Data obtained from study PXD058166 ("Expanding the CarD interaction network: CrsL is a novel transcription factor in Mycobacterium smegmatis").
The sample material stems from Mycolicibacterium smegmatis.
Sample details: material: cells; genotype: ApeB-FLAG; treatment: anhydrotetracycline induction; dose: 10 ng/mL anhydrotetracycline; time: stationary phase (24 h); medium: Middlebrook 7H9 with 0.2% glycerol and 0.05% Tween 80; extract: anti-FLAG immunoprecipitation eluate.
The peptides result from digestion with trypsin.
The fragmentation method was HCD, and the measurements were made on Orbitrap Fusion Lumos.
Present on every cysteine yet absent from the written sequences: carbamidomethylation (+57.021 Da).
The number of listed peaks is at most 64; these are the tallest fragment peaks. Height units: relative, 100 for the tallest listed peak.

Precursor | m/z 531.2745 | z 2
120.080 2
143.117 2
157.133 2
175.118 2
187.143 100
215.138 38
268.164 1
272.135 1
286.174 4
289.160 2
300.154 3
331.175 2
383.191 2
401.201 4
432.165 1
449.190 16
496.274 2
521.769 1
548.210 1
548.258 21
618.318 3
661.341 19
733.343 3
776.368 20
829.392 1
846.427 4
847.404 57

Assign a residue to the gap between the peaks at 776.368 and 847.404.
With a residue mass of 71.037, alanine (A) matches the gap of 71.036.

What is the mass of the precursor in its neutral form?
1060.534 Da = 2 × (m/z − 1.00728).

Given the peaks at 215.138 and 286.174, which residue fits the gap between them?
Here the gap is 71.036, a match for alanine (A) with its residue mass of 71.037.

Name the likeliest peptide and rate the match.
TLADLVCNR (almost certain, 99%)

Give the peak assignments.
175.118 -> y1 | 187.143 -> a2 | 215.138 -> b2 | 268.164 -> b3-H2O | 272.135 -> y2-NH3 | 286.174 -> b3 | 289.160 -> y2 | 300.154 -> int. LAD | 331.175 -> y5++ | 383.191 -> b4-H2O | 401.201 -> b4 | 432.165 -> y3-NH3 | 449.190 -> y3 | 496.274 -> b5-H2O | 548.258 -> y4 | 661.341 -> y5 | 776.368 -> y6 | 829.392 -> y7-H2O | 847.404 -> y7

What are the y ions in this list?
y1, y2, y3, y4, y5, y6 and y7.

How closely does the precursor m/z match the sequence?
The calculated m/z is 531.2740, so the error is +0.9 ppm.

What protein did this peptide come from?
Glycine/D-amino acid oxidase (MSMEG_6471, A0R696), residues 408 to 416 (not unique: other genes encoding it, 1).

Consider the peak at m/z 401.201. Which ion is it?
Ion b4 is the peak at m/z 401.201: the first 4 residues (TLAD), charge 1+.